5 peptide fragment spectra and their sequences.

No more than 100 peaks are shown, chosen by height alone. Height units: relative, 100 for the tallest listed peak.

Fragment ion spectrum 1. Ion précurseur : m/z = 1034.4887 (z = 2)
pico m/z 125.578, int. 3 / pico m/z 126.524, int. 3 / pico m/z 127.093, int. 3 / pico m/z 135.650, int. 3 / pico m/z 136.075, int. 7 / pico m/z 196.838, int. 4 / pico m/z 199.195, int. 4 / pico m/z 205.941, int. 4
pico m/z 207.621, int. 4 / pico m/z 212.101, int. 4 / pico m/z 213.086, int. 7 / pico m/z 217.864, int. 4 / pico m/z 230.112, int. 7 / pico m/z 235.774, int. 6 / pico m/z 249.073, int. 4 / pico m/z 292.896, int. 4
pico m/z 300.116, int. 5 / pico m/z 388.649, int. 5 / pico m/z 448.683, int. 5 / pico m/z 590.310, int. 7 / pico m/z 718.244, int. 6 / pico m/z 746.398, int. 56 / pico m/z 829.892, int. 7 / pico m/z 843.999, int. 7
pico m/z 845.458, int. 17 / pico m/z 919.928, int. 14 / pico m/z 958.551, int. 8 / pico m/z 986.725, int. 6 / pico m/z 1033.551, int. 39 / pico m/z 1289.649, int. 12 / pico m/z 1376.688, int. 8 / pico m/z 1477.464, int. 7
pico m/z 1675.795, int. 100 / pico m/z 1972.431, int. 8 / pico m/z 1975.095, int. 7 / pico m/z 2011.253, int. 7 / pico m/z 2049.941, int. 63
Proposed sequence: QTYPDSSESDLVGVEQSVK
Match probability: 90%
Chemical formula: C87H138N22O36
Backbone bonds with an ion: 8 of 18
Observed mass: 2066.963 Da
Fragment matches:
mz,ion
590.31,y5
746.40,y7
845.46,y8
958.55,y9
1289.65,y12
1376.69,y13
1675.80,y16
919.93,y17++
230.11,b2
829.89,y16-NH3++
212.10,b2-H2O
213.09,b2-NH3
300.12,internal-PDS
136.08,imm Y

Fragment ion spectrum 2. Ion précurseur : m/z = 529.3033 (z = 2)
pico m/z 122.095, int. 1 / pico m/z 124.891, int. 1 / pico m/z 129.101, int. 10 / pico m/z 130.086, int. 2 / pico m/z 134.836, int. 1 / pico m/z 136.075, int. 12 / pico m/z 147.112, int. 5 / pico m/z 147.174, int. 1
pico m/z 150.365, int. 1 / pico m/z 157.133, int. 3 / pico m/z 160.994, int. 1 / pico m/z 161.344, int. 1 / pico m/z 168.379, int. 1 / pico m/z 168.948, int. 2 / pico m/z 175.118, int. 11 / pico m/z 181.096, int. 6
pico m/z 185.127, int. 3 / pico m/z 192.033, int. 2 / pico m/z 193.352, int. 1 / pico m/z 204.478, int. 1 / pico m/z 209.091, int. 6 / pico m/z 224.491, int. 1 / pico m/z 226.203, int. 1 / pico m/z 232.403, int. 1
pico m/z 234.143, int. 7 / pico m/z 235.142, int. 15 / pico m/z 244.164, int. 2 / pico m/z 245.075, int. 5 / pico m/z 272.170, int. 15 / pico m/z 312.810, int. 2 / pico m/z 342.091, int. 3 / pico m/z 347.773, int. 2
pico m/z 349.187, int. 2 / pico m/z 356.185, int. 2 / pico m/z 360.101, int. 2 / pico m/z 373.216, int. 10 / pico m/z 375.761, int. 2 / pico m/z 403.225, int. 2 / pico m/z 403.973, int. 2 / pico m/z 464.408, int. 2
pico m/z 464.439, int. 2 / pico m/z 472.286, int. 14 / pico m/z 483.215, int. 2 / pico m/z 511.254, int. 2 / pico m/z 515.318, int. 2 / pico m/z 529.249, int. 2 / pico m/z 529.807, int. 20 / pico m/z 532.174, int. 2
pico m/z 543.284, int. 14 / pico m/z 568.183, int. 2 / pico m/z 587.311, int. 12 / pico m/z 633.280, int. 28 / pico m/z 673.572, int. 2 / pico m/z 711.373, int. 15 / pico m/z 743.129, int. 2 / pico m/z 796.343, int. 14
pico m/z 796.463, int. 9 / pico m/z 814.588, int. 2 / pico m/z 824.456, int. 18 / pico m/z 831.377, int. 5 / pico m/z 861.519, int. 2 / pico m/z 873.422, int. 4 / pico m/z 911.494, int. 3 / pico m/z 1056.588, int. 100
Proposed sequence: RVTGEPALSK
Match probability: 90%
Chemical formula: C45H80N14O15
Backbone bonds with an ion: 4 of 9
Observed mass: 1056.592 Da
Fragment matches:
mz,ion
147.11,y1
234.14,y2
515.32,y5
543.28,b5
711.37,b7
824.46,b8
911.49,b9
129.10,y1-H2O
130.09,y1-NH3
796.46,a8

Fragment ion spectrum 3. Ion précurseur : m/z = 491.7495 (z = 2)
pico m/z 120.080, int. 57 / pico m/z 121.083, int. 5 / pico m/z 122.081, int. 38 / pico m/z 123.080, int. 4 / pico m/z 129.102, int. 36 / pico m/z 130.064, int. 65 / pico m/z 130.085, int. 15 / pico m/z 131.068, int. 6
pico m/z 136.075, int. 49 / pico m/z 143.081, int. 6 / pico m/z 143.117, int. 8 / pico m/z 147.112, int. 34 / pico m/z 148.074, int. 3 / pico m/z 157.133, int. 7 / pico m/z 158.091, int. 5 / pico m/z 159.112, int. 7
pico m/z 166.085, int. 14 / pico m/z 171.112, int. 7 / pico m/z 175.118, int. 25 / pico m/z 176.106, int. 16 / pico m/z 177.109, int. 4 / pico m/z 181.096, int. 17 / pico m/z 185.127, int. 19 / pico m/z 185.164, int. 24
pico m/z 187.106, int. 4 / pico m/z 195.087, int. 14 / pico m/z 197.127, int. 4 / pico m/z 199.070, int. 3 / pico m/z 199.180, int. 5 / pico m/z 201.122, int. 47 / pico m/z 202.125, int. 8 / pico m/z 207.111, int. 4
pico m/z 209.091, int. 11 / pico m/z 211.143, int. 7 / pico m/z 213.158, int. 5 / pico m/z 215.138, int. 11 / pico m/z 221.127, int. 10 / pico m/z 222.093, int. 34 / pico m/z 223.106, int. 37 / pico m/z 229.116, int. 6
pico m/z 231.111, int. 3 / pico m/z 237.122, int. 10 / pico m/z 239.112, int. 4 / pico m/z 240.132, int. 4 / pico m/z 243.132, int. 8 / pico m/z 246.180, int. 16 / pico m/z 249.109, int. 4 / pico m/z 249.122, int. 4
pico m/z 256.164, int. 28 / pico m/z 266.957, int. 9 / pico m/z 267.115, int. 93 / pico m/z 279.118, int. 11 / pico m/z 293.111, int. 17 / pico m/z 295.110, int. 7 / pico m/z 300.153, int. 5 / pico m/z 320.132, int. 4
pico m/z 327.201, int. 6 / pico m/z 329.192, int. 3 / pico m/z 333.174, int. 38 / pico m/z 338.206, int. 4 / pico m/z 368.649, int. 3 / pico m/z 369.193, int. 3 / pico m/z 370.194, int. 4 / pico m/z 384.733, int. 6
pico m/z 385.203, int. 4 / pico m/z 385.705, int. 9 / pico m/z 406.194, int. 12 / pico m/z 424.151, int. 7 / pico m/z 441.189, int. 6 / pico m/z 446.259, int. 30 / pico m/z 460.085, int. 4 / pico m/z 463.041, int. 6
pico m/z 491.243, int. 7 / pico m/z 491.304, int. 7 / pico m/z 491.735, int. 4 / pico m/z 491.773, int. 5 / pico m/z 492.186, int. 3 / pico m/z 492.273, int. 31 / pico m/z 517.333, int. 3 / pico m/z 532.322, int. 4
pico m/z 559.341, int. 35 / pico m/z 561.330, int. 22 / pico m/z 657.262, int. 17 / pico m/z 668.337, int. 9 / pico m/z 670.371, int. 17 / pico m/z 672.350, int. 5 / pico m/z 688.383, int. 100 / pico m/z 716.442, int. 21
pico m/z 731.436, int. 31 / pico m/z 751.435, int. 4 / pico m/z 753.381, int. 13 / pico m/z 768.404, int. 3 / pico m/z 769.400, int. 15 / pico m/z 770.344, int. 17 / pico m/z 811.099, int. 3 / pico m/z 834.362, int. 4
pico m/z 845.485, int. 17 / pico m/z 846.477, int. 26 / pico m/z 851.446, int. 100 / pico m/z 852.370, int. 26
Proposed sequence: MYELLGEK
Match probability: 99%
Chemical formula: C44H71N9O14S
Backbone bonds with an ion: 6 of 7
Observed mass: 981.484 Da
Fragment matches:
mz,ion
147.11,y1
333.17,y3
446.26,y4
559.34,y5
688.38,y6
851.45,y7
295.11,b2
424.15,b3
129.10,y1-H2O
130.09,y1-NH3
670.37,y6-H2O
267.12,a2
300.15,internal-LGE
406.19,internal-YEL
136.08,imm Y

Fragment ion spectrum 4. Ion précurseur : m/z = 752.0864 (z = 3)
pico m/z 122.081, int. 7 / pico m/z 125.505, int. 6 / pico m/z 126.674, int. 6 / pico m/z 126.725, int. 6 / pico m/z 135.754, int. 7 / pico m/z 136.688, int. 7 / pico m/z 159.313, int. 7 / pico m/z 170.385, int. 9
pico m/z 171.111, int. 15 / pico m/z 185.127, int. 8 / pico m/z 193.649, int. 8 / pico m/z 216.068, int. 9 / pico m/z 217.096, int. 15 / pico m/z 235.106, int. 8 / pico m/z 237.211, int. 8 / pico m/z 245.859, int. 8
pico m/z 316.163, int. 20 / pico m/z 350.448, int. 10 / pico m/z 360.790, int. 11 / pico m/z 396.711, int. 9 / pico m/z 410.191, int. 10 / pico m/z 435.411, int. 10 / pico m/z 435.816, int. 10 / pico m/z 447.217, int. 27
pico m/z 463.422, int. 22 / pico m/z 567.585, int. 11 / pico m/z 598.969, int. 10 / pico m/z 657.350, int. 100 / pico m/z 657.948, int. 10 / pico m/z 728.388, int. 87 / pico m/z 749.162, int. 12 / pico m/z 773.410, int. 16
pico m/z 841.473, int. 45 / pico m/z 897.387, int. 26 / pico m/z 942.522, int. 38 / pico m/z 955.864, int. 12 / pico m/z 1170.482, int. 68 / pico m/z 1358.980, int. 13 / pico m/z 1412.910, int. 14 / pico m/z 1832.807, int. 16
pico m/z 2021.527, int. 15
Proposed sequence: VAIFDVGQLIGQATIAPINADK
Match probability: 90%
Chemical formula: C102H168N26O31
Backbone bonds with an ion: 6 of 21
Observed mass: 2253.237 Da
Fragment matches:
mz,ion
447.22,y4
657.35,y6
728.39,y7
841.47,y8
942.52,y9
171.11,b2
185.13,internal-AI

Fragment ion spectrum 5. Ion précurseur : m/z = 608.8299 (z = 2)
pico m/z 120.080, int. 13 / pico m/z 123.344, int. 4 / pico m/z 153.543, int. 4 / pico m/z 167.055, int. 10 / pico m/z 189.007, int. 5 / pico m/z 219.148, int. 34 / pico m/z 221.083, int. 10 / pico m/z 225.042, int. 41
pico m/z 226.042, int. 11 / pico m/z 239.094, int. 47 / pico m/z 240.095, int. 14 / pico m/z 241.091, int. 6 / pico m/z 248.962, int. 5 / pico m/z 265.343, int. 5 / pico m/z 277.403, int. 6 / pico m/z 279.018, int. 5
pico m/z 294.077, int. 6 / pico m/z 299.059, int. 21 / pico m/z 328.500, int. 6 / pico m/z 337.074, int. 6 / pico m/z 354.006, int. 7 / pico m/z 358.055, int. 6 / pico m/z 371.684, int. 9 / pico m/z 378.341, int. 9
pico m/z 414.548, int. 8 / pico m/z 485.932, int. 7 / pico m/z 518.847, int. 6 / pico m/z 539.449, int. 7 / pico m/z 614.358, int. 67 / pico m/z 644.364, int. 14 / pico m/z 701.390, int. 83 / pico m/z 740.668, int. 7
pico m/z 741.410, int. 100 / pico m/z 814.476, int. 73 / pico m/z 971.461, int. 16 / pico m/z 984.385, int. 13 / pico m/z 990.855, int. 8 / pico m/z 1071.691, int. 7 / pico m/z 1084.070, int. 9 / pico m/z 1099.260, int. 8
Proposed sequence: ESSVLSPTLQR
Match probability: 90%
Chemical formula: C51H89N15O19
Backbone bonds with an ion: 3 of 10
Observed mass: 1215.645 Da
Fragment matches:
mz,ion
614.36,y5
701.39,y6
814.48,y7

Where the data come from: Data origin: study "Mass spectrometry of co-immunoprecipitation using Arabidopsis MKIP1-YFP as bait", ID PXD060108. This one is from Arabidopsis thaliana. Co-immunoprecipitation with anti-YFP beads coupled to shotgun proteomics was used to identify proteins bound to the plastid protein MKIP1 in Arabidopsis lines expressing MKIP1-YFP, with untransformed wild-type (Col-0) plants as controls. Three independent experiments with multiple replicate plants were analysed separately. The enzyme used for digestion was trypsin. Acquisition was done on Q Exactive. The peak lists were processed by MaxQuant, which moves fragments of known charge to their 1+ m/z.